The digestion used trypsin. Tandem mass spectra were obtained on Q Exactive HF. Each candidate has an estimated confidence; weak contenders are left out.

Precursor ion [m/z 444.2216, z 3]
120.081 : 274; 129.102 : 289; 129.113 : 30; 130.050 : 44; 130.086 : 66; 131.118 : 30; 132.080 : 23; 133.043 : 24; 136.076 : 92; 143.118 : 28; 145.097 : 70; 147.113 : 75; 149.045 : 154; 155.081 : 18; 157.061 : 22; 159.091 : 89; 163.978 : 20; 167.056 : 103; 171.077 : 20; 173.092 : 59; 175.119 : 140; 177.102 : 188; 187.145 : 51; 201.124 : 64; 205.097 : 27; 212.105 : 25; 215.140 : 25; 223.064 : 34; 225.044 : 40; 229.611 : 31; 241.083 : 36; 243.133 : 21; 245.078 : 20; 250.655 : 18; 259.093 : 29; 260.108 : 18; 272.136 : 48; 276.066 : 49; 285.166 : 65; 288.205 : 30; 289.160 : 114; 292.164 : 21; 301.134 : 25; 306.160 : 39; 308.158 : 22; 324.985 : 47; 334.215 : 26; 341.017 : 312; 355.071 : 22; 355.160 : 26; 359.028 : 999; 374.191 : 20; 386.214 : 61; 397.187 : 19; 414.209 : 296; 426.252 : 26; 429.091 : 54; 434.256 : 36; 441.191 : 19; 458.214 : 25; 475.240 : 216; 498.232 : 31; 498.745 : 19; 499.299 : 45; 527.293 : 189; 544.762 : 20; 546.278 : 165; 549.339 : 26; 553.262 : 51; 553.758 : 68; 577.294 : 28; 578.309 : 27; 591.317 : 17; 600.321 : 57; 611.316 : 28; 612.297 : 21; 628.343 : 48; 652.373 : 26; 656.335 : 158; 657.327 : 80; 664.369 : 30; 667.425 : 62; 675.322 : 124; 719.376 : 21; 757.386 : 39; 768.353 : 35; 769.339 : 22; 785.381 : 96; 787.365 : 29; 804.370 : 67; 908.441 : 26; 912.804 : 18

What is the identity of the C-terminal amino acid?
R = arginine.

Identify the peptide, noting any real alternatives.
RQELEEAWNR
How sure: confident, 99%

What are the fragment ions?
| m/z | ion |
|---|---|
| 414.209 | b3 |
| 475.240 | y3 |
| 527.293 | b4 |
| 546.278 | y4 |
| 656.335 | b5 |
| 175.119 | y1 |
| 675.322 | y5 |
| 289.160 | y2 |
| 785.381 | b6 |
| 159.091 | imm(W) |
| 804.370 | y6 |
| 285.166 | b2 |
| 386.214 | a3 |
| 272.136 | y2-NH3 |
| 628.343 | a5 |
| 499.299 | a4 |
| 757.386 | a6 |
| 768.353 | b6-NH3 |
| 229.611 | y3-NH3++ |
| 129.113 | a1 |
| 458.214 | y3-NH3 |
| 397.187 | b3-NH3 |

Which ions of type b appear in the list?
b2, b3, b4, b5 and b6.

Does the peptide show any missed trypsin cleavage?
Count: 1. Location: after R1.

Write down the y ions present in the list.
y1, y2, y3, y4, y5 and y6.

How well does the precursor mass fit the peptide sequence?
The m/z should be 444.2215 in theory, so the error is +0.3 ppm.